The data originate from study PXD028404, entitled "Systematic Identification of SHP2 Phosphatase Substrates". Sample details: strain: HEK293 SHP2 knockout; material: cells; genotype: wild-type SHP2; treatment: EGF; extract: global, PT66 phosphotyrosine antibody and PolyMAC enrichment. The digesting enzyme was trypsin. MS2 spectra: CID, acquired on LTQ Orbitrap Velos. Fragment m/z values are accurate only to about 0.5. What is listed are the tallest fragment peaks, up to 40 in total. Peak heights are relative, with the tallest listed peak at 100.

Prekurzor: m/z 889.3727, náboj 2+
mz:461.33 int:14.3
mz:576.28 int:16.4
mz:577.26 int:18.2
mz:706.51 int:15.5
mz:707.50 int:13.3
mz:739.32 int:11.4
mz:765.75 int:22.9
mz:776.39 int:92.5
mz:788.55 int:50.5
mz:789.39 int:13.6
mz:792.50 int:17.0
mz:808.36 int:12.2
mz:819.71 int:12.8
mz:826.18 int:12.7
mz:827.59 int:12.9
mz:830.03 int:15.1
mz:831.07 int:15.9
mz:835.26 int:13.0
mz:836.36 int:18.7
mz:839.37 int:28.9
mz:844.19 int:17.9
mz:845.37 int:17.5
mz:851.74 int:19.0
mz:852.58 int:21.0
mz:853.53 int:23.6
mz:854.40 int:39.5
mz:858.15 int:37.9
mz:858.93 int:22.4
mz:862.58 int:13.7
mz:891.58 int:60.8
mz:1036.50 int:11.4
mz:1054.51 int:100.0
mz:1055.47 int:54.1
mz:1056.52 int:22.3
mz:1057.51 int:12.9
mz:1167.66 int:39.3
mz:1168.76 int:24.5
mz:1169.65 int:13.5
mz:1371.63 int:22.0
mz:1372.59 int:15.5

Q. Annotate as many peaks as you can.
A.
461.33 y3
576.28 y4
776.39 y6
891.58 y7
1054.51 y8
1167.66 y9
1371.63 y11
788.55 y13(2+)
1036.50 y8-H2O
830.03 y14-H2O(2+)
1055.47 y8 isotope
1168.76 y9 isotope
1372.59 y11 isotope

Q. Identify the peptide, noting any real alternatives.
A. TTGFGM[+15.9949]IYDSLDY[+79.9663]AK
ID confidence: 0.98

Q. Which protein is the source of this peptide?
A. Small ribosomal subunit protein eS24 (RPS24, P62847), residues 69 to 83.